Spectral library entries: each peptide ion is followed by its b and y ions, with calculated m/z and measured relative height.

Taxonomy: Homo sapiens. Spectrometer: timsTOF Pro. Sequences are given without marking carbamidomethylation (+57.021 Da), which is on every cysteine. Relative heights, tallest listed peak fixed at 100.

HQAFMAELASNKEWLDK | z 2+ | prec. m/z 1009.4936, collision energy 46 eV
266.125:100 = b2
484.230:31 = b4
686.308:58 = b6
932.484:56 = y7
1019.516:31 = y8
1203.637:26 = y10
1403.717:14 = y12

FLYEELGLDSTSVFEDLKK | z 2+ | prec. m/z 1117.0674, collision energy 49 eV
261.160:70 = b2
275.208:76 = y2
388.292:22 = y3
424.223:55 = b3
503.319:34 = y4
553.266:55 = b4
632.361:38 = y5
682.308:33 = b5
779.430:49 = y6
795.392:42 = b6
852.414:100 = b7
965.530:15 = y8
1080.525:22 = b9
1153.610:15 = y10
1268.604:12 = b11
1268.637:11 = y11
1438.742:74 = y13

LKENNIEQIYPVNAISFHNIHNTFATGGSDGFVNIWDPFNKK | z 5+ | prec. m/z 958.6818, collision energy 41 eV
242.186:11 = b2
317.190:77 = y5++
389.251:31 = y3
467.743:100 = y7++
485.254:23 = b8++
485.272:40 = b4
536.319:35 = y4
541.796:88 = b9++
581.306:42 = y9++
599.315:68 = b5
623.327:47 = b10++
633.372:72 = y5
704.375:49 = y11++
712.399:25 = b6
732.885:49 = y12++
748.399:47 = y6
813.928:29 = b14++
862.426:25 = y15++
890.936:24 = y16++
934.478:46 = y7
969.500:26 = b8
976.979:72 = y18++
1047.562:36 = y8
1082.584:31 = b9
1158.058:40 = y21++
1161.605:21 = y9
1226.588:12 = y22++
1245.647:43 = b10
1283.130:25 = y23++
1525.731:37 = y27++
1555.812:23 = b13

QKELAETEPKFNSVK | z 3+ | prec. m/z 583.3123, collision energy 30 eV
410.240:32 = y7++
474.761:59 = y8++
525.285:100 = y9++
699.367:23 = b6
751.878:22 = b13++
800.415:25 = b7
801.412:21 = b14++
810.436:32 = y14++
819.472:34 = y7
929.457:25 = b8
948.515:15 = y8

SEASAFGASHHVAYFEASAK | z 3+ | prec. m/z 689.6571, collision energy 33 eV
217.082:25 = b2
288.119:48 = b3
305.182:84 = y3
375.151:50 = b4
376.219:34 = y4
505.262:66 = y5
541.736:73 = b11++
561.783:80 = y10++
593.257:31 = b6
652.330:10 = y6
673.828:39 = y12++
708.321:10 = b14++
737.857:98 = y14++
808.347:100 = b9
811.392:65 = y15++
815.393:37 = y7
846.910:34 = y16++
886.430:45 = y8
890.426:52 = y17++
925.945:62 = y18++
945.406:26 = b10
985.499:21 = y9
1346.649:9 = y12

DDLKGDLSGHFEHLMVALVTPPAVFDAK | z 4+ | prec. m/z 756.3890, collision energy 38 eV
218.150:46 = y2
333.177:34 = y3
344.145:18 = b3
374.205:33 = y7++
422.732:86 = y8++
473.256:38 = y9++
480.245:61 = y4
519.746:61 = b10++
579.314:33 = y5
593.280:38 = b11++
644.289:9 = b6
650.351:42 = y6
657.802:38 = b12++
726.331:93 = b13++
747.404:78 = y7
757.373:34 = b7
782.873:38 = b14++
844.405:35 = b8
844.456:70 = y8
848.393:75 = b15++
897.928:20 = b16++
901.426:11 = b9
933.446:100 = b17++
945.504:32 = y9
989.988:26 = b18++
1039.522:43 = b19++
1044.572:8 = y10
1090.046:21 = b20++
1222.618:18 = b23++

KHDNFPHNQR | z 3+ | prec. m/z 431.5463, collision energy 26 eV
266.161:52 = b2
277.643:38 = y4++
303.178:28 = y2
326.170:63 = y5++
399.704:73 = y6++
417.220:39 = y3
495.231:29 = b4
495.731:56 = b8++
514.239:56 = y8++
554.279:58 = y4
582.768:55 = y9++
642.299:86 = b5
651.332:100 = y5
739.352:38 = b6
798.401:53 = y6
912.443:51 = y7
1027.470:10 = y8

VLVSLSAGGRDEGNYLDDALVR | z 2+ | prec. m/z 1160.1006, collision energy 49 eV
458.309:26 = y4
573.336:100 = y5
688.362:35 = y6
940.557:29 = b10
1055.584:18 = b11
1184.627:9 = b12

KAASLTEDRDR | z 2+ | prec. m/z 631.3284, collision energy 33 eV
271.176:46 = b3
290.146:54 = y2
446.247:100 = y3
561.274:36 = y4
791.364:62 = y6
816.410:70 = b8
904.448:30 = y7
991.480:14 = y8
1087.538:75 = b10